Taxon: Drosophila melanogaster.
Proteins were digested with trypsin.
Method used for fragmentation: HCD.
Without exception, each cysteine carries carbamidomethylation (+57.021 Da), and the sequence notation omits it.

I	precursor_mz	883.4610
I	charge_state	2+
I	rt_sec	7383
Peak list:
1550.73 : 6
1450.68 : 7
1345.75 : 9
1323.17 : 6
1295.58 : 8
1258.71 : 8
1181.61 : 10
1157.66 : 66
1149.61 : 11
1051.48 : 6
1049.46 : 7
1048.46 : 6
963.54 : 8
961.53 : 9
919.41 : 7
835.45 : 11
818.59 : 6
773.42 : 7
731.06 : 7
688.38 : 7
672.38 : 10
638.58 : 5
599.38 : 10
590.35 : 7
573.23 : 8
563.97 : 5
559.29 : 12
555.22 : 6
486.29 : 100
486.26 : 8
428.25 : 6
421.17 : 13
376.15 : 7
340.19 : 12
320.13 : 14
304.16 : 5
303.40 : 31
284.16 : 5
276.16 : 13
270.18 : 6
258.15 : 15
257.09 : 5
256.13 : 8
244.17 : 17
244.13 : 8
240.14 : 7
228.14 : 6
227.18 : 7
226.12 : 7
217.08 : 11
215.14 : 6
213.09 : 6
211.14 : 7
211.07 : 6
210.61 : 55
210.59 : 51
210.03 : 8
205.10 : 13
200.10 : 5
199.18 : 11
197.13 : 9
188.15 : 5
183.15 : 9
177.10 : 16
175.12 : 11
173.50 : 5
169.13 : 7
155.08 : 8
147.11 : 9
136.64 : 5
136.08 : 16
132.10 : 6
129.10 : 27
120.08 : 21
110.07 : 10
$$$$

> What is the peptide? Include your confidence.
GFDTSTPVSQFIPIEK [very high]

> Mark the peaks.
F immonium = 120.08 | y1-H2O = 129.10 | y1 = 147.11 | a2 = 177.10 | b2 = 205.10 | y2-H2O = 258.15 | y2 = 276.16 | internal PVS = 284.16 | b3 = 320.13 | internal PIE = 340.19 | b4 = 421.17 | y4 = 486.29 | internal PVSQF = 559.29 | y5 = 599.38 | internal PVSQFI = 672.38 | y10 = 1157.66 | y11 = 1258.71 | y12 = 1345.75

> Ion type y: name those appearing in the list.
y1, y2, y4, y5, y10, y11 and y12.

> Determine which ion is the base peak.
Identity of m/z 486.29: y4 - the last 4 residues (PIEK), charge 1+.